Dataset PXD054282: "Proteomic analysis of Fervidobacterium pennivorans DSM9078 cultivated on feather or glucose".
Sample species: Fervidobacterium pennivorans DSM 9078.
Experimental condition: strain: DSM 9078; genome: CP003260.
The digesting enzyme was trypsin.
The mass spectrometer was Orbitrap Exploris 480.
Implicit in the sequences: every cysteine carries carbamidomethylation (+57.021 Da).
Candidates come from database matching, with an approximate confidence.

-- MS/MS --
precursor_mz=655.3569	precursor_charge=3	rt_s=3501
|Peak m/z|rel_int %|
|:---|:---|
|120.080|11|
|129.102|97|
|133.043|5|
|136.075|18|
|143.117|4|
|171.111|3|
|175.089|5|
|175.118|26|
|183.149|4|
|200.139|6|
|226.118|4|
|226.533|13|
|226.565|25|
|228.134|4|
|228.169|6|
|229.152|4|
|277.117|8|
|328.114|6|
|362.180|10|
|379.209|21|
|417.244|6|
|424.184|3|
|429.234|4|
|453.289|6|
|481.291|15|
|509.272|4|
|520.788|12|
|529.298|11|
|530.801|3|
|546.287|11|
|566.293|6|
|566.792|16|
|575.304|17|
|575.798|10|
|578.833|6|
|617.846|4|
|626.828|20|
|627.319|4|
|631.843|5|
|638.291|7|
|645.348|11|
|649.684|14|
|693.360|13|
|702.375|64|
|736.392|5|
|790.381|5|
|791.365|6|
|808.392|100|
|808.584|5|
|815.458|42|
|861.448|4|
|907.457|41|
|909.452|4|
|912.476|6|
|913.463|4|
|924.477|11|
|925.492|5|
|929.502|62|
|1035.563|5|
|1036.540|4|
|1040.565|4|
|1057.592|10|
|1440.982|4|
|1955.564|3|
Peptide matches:
1. RPNIPDDVKNLGVEIER	confident
Formula: C84H142N26O28; Calculated monoisotopic mass: 1963.0487 Da; Error: +0.1 ppm; Matched intensity: 63%; Backbone bonds with an ion: 11 of 16; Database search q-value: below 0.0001; Source protein: Dihydrolipoyl dehydrogenase (Ferpe_0825, H9UBP8); Order taken from the database: R1-I4, P5-D6, I15-E16
Matched peaks: 175.12 (y_1), 417.24 (y_3), 546.29 (y_4), 645.35 (y_5), 702.38 (y_6), 815.46 (y_7), 929.50 (y_8), 1057.59 (y_9), 529.30 (y_9 2+), 578.83 (y_10 2+), 481.29 (b_4), 693.36 (b_6), 808.39 (b_7), 907.46 (b_8), 1035.56 (b_9), 575.30 (b_10 2+), 631.84 (b_11 2+), 912.48 (y_8-NH3), 1040.57 (y_9-NH3), 520.79 (y_9-NH3 2+), 790.38 (b_7-H2O), 791.37 (b_7-NH3), 509.27 (b_9-H2O 2+), 566.29 (b_10-H2O 2+), 566.79 (b_10-NH3 2+), 453.29 (a_4), 649.68 (prec-NH3 3+), 143.12 (internal LG-CO), 171.11 (internal LG), 200.14 (internal NI-CO), 228.13 (internal NI), 228.17 (internal VK), 328.11 (internal PDD)